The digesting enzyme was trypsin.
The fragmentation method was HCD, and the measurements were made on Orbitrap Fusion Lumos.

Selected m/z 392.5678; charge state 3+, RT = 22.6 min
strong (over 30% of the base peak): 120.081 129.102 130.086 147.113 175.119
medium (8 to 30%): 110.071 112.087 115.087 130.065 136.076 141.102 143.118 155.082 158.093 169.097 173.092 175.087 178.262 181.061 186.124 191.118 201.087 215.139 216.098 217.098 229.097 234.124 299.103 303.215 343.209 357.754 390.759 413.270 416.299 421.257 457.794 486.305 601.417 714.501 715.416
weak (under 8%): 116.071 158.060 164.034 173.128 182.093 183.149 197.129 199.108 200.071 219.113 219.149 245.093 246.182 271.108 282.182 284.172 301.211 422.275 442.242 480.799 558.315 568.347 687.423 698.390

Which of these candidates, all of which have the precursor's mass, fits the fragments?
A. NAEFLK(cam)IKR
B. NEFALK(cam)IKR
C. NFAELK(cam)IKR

The answer is C. Ion types: b and y; matched: 7 for A, 7 for B and 9 for C.

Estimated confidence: 90%
Explained peaks: 112.09 -> immonium R-17, 120.08 -> immonium F, 158.09 -> y1-17, 175.12 -> y1, 234.12 -> a2, 245.09 -> b2-17, 301.21 -> y4^2, 303.22 -> y2, 357.75 -> y5^2, 413.27 -> y6-18^2, 416.30 -> y3, 422.28 -> y6^2, 457.79 -> y7^2, 601.42 -> y4, 714.50 -> y5